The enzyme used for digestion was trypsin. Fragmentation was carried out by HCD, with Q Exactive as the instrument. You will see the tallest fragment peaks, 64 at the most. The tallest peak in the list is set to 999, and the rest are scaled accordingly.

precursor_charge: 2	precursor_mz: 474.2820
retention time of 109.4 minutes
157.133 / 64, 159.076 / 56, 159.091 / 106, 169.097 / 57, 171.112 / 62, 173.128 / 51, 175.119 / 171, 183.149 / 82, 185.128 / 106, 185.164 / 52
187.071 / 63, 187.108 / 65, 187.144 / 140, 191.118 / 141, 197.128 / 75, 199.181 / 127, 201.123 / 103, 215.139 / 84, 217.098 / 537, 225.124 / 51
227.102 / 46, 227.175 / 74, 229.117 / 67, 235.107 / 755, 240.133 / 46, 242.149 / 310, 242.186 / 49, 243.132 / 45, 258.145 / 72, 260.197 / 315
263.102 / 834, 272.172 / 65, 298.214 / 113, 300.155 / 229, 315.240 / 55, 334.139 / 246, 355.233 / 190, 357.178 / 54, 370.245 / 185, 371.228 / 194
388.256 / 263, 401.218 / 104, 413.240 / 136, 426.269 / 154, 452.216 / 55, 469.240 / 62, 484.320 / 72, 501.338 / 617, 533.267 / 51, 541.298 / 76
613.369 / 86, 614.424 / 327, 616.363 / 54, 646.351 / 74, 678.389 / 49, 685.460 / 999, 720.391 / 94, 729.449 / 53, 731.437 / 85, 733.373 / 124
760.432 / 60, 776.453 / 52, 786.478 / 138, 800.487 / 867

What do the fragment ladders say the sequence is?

Precursor at m/z 474.2820 and 2+, hence neutral mass 946.549 Da.

Reading the y ions from the C-terminus, with water plus a proton (19.018) as the start:
y2 260.197: +241.179 = a gap that fits K + L/I (order open)
y3 388.256: +128.059 = Q
y4 501.338: +113.082 = L/I
y5 614.424: +113.086 = L/I
y6 685.460: +71.036 = A
y7 800.487: +115.027 = D
How far from the last y ion to MH+? 147.07 = F

b ladder as read from the N-terminus, with a proton (1.007) as the base:
b2 263.102: +262.095 = a gap that fits D + F, or M + M (order open)
b3 334.139: +71.037 = A

That gives FDALLQ<gap 241.179>; these steps do not settle the rest. I and L are not distinguished.

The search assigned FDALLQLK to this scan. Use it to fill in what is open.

- LK: calculated 241.179, observed 241.179
The whole peptide comes to 946.549 Da, against 946.549 measured.

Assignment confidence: 0.99
Labelled peaks:
m/z 260.20: y2
m/z 388.26: y3
m/z 501.34: y4
m/z 614.42: y5
m/z 685.46: y6
m/z 800.49: y7
m/z 263.10: b2
m/z 334.14: b3
m/z 242.19: y2-H2O
m/z 370.25: y3-H2O
m/z 371.23: y3-NH3
m/z 235.11: a2
m/z 157.13: int. AL-CO
m/z 159.08: int. DA-CO
m/z 185.13: int. AL
m/z 187.07: int. DA
m/z 199.18: int. LL-CO
m/z 227.18: int. LL
m/z 242.15: int. LQ
m/z 298.21: int. ALL
m/z 300.16: int. DAL
m/z 355.23: int. LLQ
m/z 413.24: int. DALL
m/z 426.27: int. ALLQ